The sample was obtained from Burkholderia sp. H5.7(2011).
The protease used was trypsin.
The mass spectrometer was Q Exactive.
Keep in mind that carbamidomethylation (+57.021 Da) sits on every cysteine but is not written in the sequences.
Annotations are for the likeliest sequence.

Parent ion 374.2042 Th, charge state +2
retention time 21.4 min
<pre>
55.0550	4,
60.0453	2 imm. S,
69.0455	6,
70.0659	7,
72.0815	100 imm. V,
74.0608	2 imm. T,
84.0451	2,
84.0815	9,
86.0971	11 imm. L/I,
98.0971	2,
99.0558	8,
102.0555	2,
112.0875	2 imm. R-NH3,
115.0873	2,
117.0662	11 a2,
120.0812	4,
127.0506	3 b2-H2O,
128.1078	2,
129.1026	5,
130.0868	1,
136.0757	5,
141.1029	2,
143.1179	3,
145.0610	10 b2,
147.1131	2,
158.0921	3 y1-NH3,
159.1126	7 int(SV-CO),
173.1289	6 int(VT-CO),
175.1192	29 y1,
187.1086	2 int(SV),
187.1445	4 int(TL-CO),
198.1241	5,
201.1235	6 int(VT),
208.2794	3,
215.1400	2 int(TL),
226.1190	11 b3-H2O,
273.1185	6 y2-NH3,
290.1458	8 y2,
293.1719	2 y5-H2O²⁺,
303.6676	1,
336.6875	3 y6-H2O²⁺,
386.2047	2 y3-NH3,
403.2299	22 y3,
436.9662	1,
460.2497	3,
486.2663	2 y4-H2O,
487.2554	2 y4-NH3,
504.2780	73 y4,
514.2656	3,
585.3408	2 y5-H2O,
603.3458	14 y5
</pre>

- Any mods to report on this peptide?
  The answer is no.

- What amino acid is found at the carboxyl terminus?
  R, arginine.

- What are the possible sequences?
  GSVTLDR
Probability: 99%

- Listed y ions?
  y1, y2, y3, y4 and y5.

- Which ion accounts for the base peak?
  It is imm. V at m/z 72.0815: the immonium ion of valine.